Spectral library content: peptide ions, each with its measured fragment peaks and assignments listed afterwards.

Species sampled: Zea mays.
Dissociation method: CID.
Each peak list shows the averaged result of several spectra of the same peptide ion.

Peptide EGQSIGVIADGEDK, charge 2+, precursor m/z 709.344
297.114 | 11 b3-H2O
315.124 | 10 b3
366.135 | 12
384.145 | 18 b4-H2O
402.156 | 10 b4
448.197 | 11 y4
451.221 | 6
469.233 | 10
470.223 | 5
479.217 | 9
480.211 | 6
487.245 | 8 a5
497.227 | 17 b5-H2O
515.238 | 9 b5
554.248 | 11 b6-H2O
563.222 | 13 y5
572.260 | 5 b6
634.258 | 31 y6
653.315 | 8 b7-H2O
671.326 | 7 b7
691.324 | 4
700.331 | 9 prec-H2O 2+
700.829 | 9 prec-H2O 2+ isotope
747.341 | 45 y7
846.409 | 16 y8
903.430 | 100 y9
1016.511 | 19 y10
1103.544 | 21 y11
ID confidence: secure

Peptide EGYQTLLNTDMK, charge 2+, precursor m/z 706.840
278.147 | 10 y2
304.123 | 10
332.120 | 10 b3-H2O
349.146 | 16 int(GYQ)
350.128 | 13 b3
367.155 | 9
393.173 | 12 y3
460.174 | 13 b4-H2O
478.185 | 17 b4
494.219 | 18 y4
523.261 | 12 y9-H2O 2+
526.185 | 9
532.266 | 9 y9 2+
543.211 | 26
544.204 | 13
561.221 | 29 b5-H2O
579.232 | 14 b5
591.235 | 9 y5-NH3
605.291 | 9 y10-NH3 2+
608.261 | 61 y5
613.799 | 12 y10 2+
656.294 | 19
659.336 | 11
674.306 | 21 b6-H2O
680.303 | 8
688.819 | 19
689.317 | 19
692.316 | 12 b6
697.824 | 18 prec-H2O 2+
698.325 | 19 prec-H2O 2+ isotope
704.320 | 9 y6-NH3
721.344 | 100 y6
787.384 | 10 b7-H2O
806.400 | 16
834.426 | 69 y7
917.461 | 9 y8-H2O
935.473 | 97 y8
1046.510 | 17 y9-NH3
1063.531 | 32 y9
1088.436 | 10
ID confidence: secure

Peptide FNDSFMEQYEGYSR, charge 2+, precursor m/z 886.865
262.114 | 18 b2
262.145 | 18 y2
377.138 | 33 b3
419.149 | 10
425.207 | 15 y3
429.133 | 10
446.159 | 22 b4-H2O
447.147 | 19 b4-NH3
464.169 | 34 b4
482.227 | 63 y4
565.230 | 17
576.199 | 17
583.242 | 23 a5
593.226 | 32 b5-H2O
594.218 | 22 b5-NH3
611.238 | 46 b5
611.266 | 68 y5
666.284 | 25
720.307 | 17
724.258 | 17 b6-H2O
725.253 | 21 b6-NH3
742.276 | 32 b6
774.331 | 100 y6
774.401 | 67
813.320 | 13 y13 2+
854.294 | 15 b7-NH3
869.333 | 11
871.317 | 26 b7
875.450 | 43
877.849 | 30 prec-H2O 2+
878.346 | 47 prec-NH3 2+
888.908 | 24
902.388 | 82 y7
982.355 | 10 b8-NH3
999.373 | 20 b8
1031.429 | 96 y8
1109.549 | 29
1162.465 | 71
1309.540 | 21 y10
1396.567 | 13 y11
ID confidence: secure

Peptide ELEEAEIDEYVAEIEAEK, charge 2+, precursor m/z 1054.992
347.187 | 16 y3
354.160 | 17 b3-H2O
459.165 | 15 int(EEAE)
476.227 | 36 y4
483.201 | 24 b4-H2O
501.211 | 31 b4
544.253 | 15
554.237 | 31 b5-H2O
573.250 | 20
589.310 | 31 y5
673.293 | 14 a6
683.279 | 37 b6-H2O
701.289 | 100 b6
718.352 | 37 y6
786.377 | 12 a7
789.388 | 80 y7
796.361 | 19 b7-H2O
814.371 | 59 b7
888.456 | 45 y8
929.395 | 20 b8
933.915 | 12 y16 2+
934.419 | 17 y16 2+ isotope
1045.973 | 14 prec-H2O 2+
1051.517 | 29 y9
1057.014 | 31
1058.439 | 19 b9
1180.559 | 16 y10
1221.500 | 11 b10
1295.585 | 44 y11
1408.669 | 16 y12
1537.713 | 10 y13
ID confidence: secure

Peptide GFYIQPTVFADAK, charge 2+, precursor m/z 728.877
242.145 | 3 int(IQ)
249.155 | 4 int(YI-CO)
277.150 | 3 int(YI)
323.133 | 5
333.171 | 2 y3
368.154 | 38 b3
404.207 | 5 y4
405.207 | 7 int(YIQ)
409.203 | 3
453.243 | 5 a4
459.261 | 4
479.746 | 5 y9-H2O 2+
481.237 | 13 b4
496.212 | 5
551.274 | 13 y5
556.268 | 2
558.327 | 4
581.298 | 6 a5
609.293 | 6 b5
631.300 | 7 int(PTVFAD)
650.339 | 4 y6
702.334 | 4
720.364 | 3 prec-NH3 2+
731.394 | 3
741.349 | 3
742.341 | 2
751.388 | 5 y7
802.427 | 4
830.427 | 5 y8-H2O
848.440 | 100 y8
850.447 | 15
901.499 | 2
919.548 | 2
952.000 | 3
958.487 | 7 y9-H2O
959.471 | 21 y9-NH3
976.498 | 31 y9
1089.580 | 14 y10
1252.647 | 2 y11
1253.645 | 2 y11 isotope
ID confidence: secure